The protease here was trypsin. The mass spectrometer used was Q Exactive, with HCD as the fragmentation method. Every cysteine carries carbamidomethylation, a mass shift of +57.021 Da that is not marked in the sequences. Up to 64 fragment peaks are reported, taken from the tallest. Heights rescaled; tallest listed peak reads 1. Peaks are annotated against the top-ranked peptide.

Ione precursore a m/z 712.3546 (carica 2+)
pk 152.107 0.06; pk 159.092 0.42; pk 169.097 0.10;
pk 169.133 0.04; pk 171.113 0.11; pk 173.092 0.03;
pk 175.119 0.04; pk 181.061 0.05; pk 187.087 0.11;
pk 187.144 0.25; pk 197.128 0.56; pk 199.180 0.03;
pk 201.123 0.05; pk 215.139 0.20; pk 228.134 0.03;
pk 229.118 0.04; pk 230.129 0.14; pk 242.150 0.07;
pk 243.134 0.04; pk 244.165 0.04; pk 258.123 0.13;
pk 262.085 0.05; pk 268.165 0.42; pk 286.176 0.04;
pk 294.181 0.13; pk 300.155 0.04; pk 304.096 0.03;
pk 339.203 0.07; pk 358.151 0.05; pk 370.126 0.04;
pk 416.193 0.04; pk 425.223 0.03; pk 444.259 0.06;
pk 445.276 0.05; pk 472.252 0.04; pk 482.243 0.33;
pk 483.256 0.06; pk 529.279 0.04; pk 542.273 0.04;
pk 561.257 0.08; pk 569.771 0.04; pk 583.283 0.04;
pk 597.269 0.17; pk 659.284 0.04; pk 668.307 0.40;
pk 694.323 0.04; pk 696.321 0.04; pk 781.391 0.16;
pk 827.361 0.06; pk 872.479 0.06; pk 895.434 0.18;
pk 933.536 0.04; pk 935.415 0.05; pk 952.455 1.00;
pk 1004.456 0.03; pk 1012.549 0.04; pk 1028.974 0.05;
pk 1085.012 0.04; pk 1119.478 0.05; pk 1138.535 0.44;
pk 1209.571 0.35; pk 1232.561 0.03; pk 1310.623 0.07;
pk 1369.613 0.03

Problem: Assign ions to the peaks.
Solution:
- 294.181: y2
- 425.223: y3
- 482.243: y4
- 597.269: y5
- 668.307: y6
- 781.391: y7
- 895.434: y8
- 952.455: y9
- 1138.535: y10
- 569.771: y10++
- 1209.571: y11
- 1310.623: y12
- 215.139: b2
- 286.176: b3
- 472.252: b4
- 529.279: b5
- 561.257: y10-NH3++
- 197.128: b2-H2O
- 268.165: b3-H2O
- 187.144: a2
- 444.259: a4
- 173.092: internal TA
- 228.134: internal NI
- 230.129: internal AW-CO
- 258.123: internal AW
- 300.155: internal IAD
- 304.096: internal DGM
- 358.151: internal WGN
- 416.193: internal TAWG
- 159.092: imm(W)

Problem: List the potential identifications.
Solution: LTAWGNIADGMFK
Match confidence: 99%

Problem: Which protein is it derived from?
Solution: Porin (aq_1862, O67714), residues 174 to 186.

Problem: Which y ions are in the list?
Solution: y2, y3, y4, y5, y6, y7, y8, y9, y10, y11 and y12.